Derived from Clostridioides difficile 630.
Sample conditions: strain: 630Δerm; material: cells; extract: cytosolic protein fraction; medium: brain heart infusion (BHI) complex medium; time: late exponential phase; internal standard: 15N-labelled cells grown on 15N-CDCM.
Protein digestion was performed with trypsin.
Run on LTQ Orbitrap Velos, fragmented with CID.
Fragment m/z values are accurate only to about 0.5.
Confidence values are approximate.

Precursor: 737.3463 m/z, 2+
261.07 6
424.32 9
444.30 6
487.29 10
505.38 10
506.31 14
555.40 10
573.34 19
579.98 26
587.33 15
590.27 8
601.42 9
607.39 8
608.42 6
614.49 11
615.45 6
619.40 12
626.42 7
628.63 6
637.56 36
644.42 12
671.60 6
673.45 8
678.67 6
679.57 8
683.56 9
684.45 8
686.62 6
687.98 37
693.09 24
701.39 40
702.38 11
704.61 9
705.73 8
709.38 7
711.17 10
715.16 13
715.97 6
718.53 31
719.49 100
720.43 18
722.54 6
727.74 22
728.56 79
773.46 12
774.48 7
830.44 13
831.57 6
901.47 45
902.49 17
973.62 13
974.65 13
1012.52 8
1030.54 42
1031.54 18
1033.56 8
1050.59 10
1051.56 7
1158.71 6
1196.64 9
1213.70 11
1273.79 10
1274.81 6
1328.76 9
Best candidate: VTDKEAENYYNK, probability 99%
Elemental formula: C64H96N16O24
Intensity explained: 55%
Cleavages seen: 10 of 11
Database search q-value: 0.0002
Observed mass: 1472.678 Da
Stretches of unproven order: N11-K12
Fragment matches:
m/z 261.07: y2
m/z 424.32: y3
m/z 444.30: b4
m/z 555.40: b5-H2O
m/z 573.34: b5
m/z 579.98: y9++
m/z 587.33: y4
m/z 607.39: b10++
m/z 626.42: b6-H2O
m/z 637.56: y10++
m/z 644.42: b6
m/z 687.98: y11++
m/z 701.39: y5
m/z 702.38: y5 isotope
m/z 728.56: precursor-H2O++
m/z 773.46: b7
m/z 774.48: b7 isotope
m/z 830.44: y6
m/z 831.57: y6 isotope
m/z 901.47: y7
m/z 902.49: y7 isotope
m/z 1012.52: y8-H2O
m/z 1030.54: y8
m/z 1031.54: y8 isotope
m/z 1033.56: b9-NH3
m/z 1050.59: b9
m/z 1051.56: b9 isotope
m/z 1158.71: y9
m/z 1196.64: b10-NH3
m/z 1213.70: b10